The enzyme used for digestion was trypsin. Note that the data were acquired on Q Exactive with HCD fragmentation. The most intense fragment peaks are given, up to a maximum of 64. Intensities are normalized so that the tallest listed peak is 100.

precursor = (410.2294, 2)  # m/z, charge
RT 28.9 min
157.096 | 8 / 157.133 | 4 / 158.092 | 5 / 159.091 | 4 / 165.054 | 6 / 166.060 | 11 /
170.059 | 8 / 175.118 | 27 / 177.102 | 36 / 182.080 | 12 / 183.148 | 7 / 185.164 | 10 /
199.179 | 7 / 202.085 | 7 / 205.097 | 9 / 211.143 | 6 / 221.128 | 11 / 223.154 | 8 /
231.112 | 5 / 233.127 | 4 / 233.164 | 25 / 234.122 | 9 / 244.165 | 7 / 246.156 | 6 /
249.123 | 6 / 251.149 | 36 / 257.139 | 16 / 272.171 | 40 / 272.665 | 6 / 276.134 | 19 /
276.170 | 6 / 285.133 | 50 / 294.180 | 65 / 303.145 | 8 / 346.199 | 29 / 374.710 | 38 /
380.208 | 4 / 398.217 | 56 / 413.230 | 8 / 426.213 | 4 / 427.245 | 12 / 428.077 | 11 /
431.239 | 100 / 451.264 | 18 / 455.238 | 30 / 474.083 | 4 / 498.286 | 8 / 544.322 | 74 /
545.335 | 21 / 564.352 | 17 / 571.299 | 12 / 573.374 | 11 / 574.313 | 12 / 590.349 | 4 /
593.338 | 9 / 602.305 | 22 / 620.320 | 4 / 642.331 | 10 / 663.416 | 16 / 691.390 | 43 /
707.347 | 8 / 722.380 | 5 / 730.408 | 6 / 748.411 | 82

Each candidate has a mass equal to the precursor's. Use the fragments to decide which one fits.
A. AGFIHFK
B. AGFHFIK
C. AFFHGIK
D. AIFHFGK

A

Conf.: firm, 99%
What each peak is:
mz,ion
294.180,y2
431.239,y3
544.322,y4
272.665,y4^2
691.390,y5
346.199,y5^2
748.411,y6
374.710,y6^2
276.134,b3
276.170,y2-H2O
413.230,y3-H2O
398.217,int FIH
455.238,int GFIH